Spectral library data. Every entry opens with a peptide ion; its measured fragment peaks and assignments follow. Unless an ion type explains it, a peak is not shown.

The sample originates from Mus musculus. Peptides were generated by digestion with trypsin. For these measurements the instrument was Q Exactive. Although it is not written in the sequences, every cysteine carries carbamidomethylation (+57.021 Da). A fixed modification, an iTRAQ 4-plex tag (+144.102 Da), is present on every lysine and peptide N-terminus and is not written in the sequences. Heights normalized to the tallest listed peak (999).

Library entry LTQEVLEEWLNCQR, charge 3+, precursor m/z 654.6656
• 101.071 : 53 Imm-Q
• 102.055 : 125 Imm-E
• 145.108 : 131 intact tag
• 158.092 : 56 y1-NH3+
• 159.092 : 697 Imm-W
• 175.119 : 264 y1+
• 215.139 : 43 int. LE-CO
• 228.134 : 36 int. LN
• 230.197 : 45 a1+
• 241.081 : 66 int. EE-H2O
• 243.134 : 101 int. LE
• 258.193 : 107 b1+
• 259.093 : 52 int. EE
• 286.151 : 70 y2-NH3+
• 303.178 : 73 y2+
• 359.157 : 35 int. TQE
• 359.241 : 113 b2+
• 446.180 : 61 y3-NH3+
• 463.208 : 145 y3+
• 469.291 : 35 b3-H2O+
• 487.300 : 242 b3+
• 560.224 : 112 y4-NH3+
• 577.251 : 590 y4+
• 598.334 : 36 b4-H2O+
• 616.343 : 999 b4+
• 673.309 : 56 y5-NH3+
• 690.336 : 467 y5+
• 715.411 : 698 b5+
• 828.496 : 199 b6+
• 859.388 : 35 y6-NH3+
• 876.414 : 285 y6+
• 957.538 : 148 b7+
• 988.439 : 40 y7-NH3+
• 1005.456 : 182 y7+
• 1086.582 : 110 b8+
• 1116.492 : 41 y8-H2O+
• 1117.480 : 35 y8-NH3+
• 1134.501 : 114 y8+
• 1247.580 : 39 y9+
Assignment confidence: very high